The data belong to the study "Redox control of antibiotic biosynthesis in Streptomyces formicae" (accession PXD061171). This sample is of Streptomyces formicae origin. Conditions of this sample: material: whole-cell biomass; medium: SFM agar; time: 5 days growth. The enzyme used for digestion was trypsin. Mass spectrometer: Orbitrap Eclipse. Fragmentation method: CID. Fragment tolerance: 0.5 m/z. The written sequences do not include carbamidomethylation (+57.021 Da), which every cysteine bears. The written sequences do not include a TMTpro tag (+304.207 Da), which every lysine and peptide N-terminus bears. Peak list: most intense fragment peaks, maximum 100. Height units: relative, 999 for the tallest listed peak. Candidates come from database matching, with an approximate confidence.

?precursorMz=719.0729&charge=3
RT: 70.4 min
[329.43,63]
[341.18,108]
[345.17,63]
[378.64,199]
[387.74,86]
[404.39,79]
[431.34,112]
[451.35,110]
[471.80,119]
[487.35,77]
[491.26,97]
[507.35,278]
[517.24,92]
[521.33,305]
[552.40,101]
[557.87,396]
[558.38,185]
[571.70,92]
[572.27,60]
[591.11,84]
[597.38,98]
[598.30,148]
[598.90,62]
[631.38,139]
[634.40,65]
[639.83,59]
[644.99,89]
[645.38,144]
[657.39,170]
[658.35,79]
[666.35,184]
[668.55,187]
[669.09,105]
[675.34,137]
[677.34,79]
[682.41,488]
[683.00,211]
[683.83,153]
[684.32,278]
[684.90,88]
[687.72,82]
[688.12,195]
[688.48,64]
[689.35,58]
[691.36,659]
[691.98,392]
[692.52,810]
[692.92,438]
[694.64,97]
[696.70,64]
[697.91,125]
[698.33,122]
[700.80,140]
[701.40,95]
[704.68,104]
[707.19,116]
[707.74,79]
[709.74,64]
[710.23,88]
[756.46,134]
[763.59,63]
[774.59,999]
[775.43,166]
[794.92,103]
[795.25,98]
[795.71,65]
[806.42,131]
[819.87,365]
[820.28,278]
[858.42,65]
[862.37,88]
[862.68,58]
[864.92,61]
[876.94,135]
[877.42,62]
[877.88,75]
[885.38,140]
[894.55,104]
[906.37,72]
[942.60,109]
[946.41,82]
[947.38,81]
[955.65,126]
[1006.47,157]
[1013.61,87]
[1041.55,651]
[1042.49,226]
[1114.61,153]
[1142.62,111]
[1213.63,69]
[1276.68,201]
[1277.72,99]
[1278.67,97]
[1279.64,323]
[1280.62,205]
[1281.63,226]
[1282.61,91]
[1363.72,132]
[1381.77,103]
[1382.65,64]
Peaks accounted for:
774.59  b5
691.36  y14(2+)
1041.55  y10
682.41  y14-H2O(2+)
557.87  b9(2+)
521.33  y10(2+)
1042.49  y10 M+1
657.39  b4-H2O
775.43  b5 M+1
1114.61  b9
675.34  b4
876.94  y18(2+)
756.46  b5-H2O
955.65  b17(2+)
1142.62  y11
942.60  b7
1381.77  y14
701.40  y7
571.70  y11(2+)
1013.61  b8
404.39  b1
658.35  b4-H2O M+1
487.35  y5
1213.63  y12
1382.65  y14 M+1
345.17  y3
Top candidate: VVATVPAATPQDVDAAVAR (99%)
Mods: only the fixed ones; Elemental formula: C88[13C]7H160N24[15N]2O30; Explained intensity: 36%; Bonds covered: 10 of 18; Protein: Aldehyde dehydrogenase in hypothetical Actinobacterial gene cluster (KY5_1407c, A0A291Q4K5); Location: 12-30; Precursor neutral mass: 2154.197 Da